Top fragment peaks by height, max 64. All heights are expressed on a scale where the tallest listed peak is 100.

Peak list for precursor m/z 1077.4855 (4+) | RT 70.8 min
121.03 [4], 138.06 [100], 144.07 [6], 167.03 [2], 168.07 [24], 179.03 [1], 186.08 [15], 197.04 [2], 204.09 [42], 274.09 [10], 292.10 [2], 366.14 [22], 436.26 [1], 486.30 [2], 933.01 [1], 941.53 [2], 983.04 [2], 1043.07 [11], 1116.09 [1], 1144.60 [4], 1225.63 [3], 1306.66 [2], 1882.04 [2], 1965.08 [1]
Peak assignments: none made
Putative peptide: unidentified
Precursor neutral mass: 4305.913 Da

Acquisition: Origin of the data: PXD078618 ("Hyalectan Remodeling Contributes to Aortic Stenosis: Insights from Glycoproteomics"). Taxon: Homo sapiens. Sample conditions: material: aortic valve leaflet; extract: guanidine HCl extract, glycopeptide enriched (HILIC-Z); multiplexed groups: control valve, noncalcified and calcified regions of diseased valve, pooled reference. The peptides result from digestion with trypsin. The fragmentation method was HCD, and the measurements were made on Orbitrap Ascend.